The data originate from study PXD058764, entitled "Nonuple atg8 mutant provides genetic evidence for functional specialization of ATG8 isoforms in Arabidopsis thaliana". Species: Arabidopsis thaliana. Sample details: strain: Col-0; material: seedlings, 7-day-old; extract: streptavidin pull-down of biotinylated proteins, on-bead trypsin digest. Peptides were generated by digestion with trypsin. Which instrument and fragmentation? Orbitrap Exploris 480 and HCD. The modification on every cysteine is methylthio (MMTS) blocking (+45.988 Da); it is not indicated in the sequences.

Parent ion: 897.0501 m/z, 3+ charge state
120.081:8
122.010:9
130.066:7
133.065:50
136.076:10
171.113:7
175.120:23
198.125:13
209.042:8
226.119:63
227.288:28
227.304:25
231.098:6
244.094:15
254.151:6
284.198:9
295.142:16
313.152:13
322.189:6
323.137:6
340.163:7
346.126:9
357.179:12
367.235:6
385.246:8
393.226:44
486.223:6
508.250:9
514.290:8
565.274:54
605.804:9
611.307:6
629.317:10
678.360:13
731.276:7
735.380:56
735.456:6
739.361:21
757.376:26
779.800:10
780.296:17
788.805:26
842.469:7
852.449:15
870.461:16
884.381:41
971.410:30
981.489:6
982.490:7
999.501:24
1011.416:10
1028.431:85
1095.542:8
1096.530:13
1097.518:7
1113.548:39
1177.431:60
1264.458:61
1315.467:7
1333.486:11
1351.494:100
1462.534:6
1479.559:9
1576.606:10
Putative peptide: LGLTEDQIENPQSSCGSCGLGDAFR (confident, 99%)
Mods: only the fixed ones
Molecular formula: C108H173N31O41S4
Calculated mass: 2688.1288 Da
Mass error: -0.1 ppm
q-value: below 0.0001
Precursor neutral mass: 2688.128 Da
Identified fragments: 120.081 Imm-F, 171.113 b2, 175.120 y1, 198.125 internal-PQ-CO, 226.119 internal-PQ, 231.098 internal-TE, 244.094 internal-DQ, 284.198 b3, 295.142 internal-PQS-H2O, 313.152 internal-PQS, 322.189 y2, 340.163 internal-NPQ, 346.126 internal-TED, 357.179 internal-DQI, 367.235 b4-H2O, 385.246 b4, 393.226 y3, 486.223 internal-EDQI, 508.250 y4, 514.290 b5, 565.274 y5, 611.307 b6-H2O, 629.317 b6, 678.360 y6, 731.276 y14-H2O^2, 735.380 y7, 739.361 b7-H2O, 757.376 b7, 779.800 y15-H2O^2, 780.296 y15-NH3^2, 788.805 y15^2, 842.469 a8, 852.449 b8-H2O, 870.461 b8, 884.381 y8, 971.410 y9, 981.489 b9-H2O, 982.490 b9-H2O M+1, 999.501 b9, 1028.431 y10, 1095.542 b10-H2O, 1113.548 b10, 1177.431 y11, 1264.458 y12, 1333.486 y13-H2O, 1351.494 y13, 1462.534 y14-NH3, 1479.559 y14, 1576.606 y15